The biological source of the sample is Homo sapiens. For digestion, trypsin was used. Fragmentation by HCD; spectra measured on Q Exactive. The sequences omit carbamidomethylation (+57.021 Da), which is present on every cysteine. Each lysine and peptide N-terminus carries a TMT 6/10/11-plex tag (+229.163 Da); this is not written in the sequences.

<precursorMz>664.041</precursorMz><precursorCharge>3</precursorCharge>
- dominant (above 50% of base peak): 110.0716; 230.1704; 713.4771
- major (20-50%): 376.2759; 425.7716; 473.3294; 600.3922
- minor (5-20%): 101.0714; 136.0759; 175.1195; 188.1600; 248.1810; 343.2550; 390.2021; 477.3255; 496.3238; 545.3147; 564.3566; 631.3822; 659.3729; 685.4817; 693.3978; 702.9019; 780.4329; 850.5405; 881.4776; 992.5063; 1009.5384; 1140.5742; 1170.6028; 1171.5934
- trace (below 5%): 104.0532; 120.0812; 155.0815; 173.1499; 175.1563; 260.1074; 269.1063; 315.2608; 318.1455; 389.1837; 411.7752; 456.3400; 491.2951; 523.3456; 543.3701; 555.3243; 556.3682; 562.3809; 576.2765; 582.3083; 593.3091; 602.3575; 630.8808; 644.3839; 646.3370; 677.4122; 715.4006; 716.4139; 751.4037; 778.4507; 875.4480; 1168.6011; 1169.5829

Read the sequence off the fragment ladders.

Precursor neutral mass is 1989.101 Da (m/z 664.041, charge state 3+).

y ions, from the C-terminus, starting at water plus a proton (19.018):
y1 376.2759: +357.2581 = K(+229.16)
y2 477.3255: +101.0496 = T
y3 564.3566: +87.0311 = S
y4 693.3978: +129.0412 = E
y5 780.4329: +87.0351 = S
y6 881.4776: +101.0447 = T
y7 1009.5384: +128.0608 = Q
y8 1140.5742: +131.0358 = M
The gap from the last y ion to the whole peptide (MH+) is 849.53, which corresponds to an unresolved gap

Take a proton (1.007) as the start and read the b series from the N-terminus:
b1 343.2550: +342.2477 = L/I with the terminal +229.16
b2 456.3400: +113.0850 = L/I
b3 543.3701: +87.0301 = S
b4 600.3922: +57.0221 = G
b5 713.4771: +113.0849 = L/I
b6 850.5405: +137.0634 = H

The match is the peptide IISGIHMQTSESTK. Its calculated mass is 1989.097 Da. The mass differences alone cannot distinguish L from I.

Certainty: confident, 99%
Assignments:
mz,ion
110.0716,Imm-H
230.1704,cleaved tag
713.4771,b5
376.2759,y1
600.3922,b4
425.7716,b6++
780.4329,y5
564.3566,y3
881.4776,y6
685.4817,a5
477.3255,y2
343.2550,b1
1009.5384,y7
693.3978,y4
850.5405,b6
1140.5742,y8
992.5063,y7-NH3
101.0714,Imm-Q
543.3701,b3
555.3243,b8++
315.2608,a1
491.2951,b7++
456.3400,b2
269.1063,int(HM)
104.0532,Imm-M
260.1074,int(MQ)